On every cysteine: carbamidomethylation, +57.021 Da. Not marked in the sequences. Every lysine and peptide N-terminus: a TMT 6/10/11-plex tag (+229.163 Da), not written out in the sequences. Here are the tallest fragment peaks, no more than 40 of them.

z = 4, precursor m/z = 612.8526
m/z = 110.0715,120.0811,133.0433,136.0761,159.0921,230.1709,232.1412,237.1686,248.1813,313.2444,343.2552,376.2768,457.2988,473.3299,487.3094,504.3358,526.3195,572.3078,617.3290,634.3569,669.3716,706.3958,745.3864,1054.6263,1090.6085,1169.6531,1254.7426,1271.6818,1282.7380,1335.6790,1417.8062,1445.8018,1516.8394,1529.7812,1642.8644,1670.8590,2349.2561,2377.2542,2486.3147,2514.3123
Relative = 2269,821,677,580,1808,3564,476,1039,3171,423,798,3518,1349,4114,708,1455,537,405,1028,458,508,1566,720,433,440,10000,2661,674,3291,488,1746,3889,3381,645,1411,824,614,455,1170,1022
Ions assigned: y1 (376.2768) | y2 (504.3358) | y4 (706.3958) | b5 (1054.6263) | b6 (1169.6531) | b7 (1282.7380) | b8 (1445.8018) | b9 (1516.8394) | y2-NH3 (487.3094) | a7 (1254.7426) | a8 (1417.8062) | immonium H (110.0715) | immonium C(cam) (133.0433) | immonium Y (136.0761) | whole tag (230.1709)
Putative IDs: {"GCLHKDIYALISDQK": "confident"}
Elemental formula: C101[13C]12H185N24[15N]3O30S; Theoretical neutral mass: 2447.3815 Da; Precursor mass error: -0.1 ppm; Explained intensity: 61%; Cleavages seen: 8 of 14; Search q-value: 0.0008; From protein: Epiplakin (EPPK1, P58107); Order not fixed by the main ion series: G1-K5, S12-D13

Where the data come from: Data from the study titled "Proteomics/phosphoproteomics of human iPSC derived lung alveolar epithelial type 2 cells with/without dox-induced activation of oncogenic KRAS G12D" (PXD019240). Sample from Homo sapiens. Experimental condition: strain: iPSC line with NKX2-1 GFP and SFTPC tdTomato reporters; material: iPSC-derived alveolar epithelial type 2 cells; genotype: doxycycline-inducible KRAS G12D in AAVS1; extract: whole proteome; tmt mix: doxycycline vs vehicle. The peptides come from proteins digested with trypsin. The peptides were measured on Q Exactive HF-X. Processing: isotope clusters collapsed and converted to charge 1; other peaks left as measured.